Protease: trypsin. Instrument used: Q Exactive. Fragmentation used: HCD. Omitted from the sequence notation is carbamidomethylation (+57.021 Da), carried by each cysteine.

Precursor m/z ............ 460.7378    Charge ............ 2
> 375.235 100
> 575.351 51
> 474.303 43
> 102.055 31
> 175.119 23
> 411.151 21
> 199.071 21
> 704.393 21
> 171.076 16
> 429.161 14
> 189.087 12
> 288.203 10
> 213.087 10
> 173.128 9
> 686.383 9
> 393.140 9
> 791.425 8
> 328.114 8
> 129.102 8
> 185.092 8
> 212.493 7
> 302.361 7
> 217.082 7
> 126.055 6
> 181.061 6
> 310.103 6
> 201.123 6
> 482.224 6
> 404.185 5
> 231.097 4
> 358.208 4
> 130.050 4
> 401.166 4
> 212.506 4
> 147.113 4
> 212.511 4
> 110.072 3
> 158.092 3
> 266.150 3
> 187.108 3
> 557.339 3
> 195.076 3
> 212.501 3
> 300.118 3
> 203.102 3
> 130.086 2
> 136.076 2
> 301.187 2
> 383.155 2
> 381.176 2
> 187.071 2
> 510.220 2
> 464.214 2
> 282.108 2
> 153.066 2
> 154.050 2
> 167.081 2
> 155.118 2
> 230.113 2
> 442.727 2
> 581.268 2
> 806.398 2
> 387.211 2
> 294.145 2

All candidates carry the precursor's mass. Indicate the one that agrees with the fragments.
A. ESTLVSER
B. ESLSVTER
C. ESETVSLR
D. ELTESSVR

Option C.

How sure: 99%
Identified fragments: 175.12 y1 +R; 288.20 y2 +L; 375.24 y3 +S; 474.30 y4 +V; 575.35 y5 +T; 704.39 y6 +E; 791.43 y7 +S; 217.08 b2 +ES; 158.09 y1-NH3; 358.21 y3-NH3; 557.34 y5-H2O; 686.38 y6-H2O; 387.21 y7-H2O^2; 199.07 b2-H2O; 328.11 b3-H2O; 429.16 b4-H2O; 102.06 a1; 189.09 a2; 173.13 int. TV-CO; 187.11 int. VS; 201.12 int. TV; 203.10 int. ET-CO; 213.09 int. ET-H2O; 231.10 int. ET